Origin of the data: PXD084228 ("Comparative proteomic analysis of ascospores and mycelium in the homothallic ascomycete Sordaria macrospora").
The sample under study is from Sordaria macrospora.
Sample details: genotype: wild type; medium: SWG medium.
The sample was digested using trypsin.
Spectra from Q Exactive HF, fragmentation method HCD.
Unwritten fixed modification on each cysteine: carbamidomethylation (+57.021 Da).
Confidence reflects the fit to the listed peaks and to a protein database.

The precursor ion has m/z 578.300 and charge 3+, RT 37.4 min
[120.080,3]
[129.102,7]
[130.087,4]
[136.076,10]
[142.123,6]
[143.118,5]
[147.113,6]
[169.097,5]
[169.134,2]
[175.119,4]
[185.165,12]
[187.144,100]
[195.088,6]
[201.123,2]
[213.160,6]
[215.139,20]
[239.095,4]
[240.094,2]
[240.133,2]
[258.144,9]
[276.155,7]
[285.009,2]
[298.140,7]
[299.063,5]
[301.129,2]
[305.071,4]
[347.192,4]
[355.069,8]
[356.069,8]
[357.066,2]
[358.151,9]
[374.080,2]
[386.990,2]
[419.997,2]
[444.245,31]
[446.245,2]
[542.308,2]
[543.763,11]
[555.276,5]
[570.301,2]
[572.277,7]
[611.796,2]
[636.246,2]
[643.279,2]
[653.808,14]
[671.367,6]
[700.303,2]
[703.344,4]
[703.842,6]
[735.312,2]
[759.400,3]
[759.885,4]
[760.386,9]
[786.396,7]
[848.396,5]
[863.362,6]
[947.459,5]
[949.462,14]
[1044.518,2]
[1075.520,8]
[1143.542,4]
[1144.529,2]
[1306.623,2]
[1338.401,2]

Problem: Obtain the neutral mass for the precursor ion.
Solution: Result 1731.878 Da; calc: (m/z − 1.00728) × 3.

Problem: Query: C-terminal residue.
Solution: K, lysine.

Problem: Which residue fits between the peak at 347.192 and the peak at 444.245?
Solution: Gap 97.053: proline (P), residue mass 97.053.

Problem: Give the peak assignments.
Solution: y1 +K 147.113 | y2 +E 276.155 | y3 +A 347.192 | y4 +P 444.245 | y6 +VQ 671.367 | y7 +D 786.396 | y8 +Y 949.462 | y9++ +H 543.763 | y10 +G 1143.542 | y10++ 572.277 | y11++ +Y 653.808 | y12++ +V 703.344 | y13++ +L 759.885 | b2 +TI 215.139 | y1-H2O 129.102 | y1-NH3 130.087 | y2-H2O 258.144 | y5-NH3 555.276 | b9-H2O 1044.518 | a2 187.144 | int. PA 169.097 | int. LV-CO 185.165 | int. GH 195.088 | int. LV 213.160 | int. PAE 298.140 | int. HY 301.129 | int. YGH 358.151 | imm Y 136.076 | y12++ iso1 703.842

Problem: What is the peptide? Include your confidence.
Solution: {"TILVYGHYDVQPAEK": 0.99}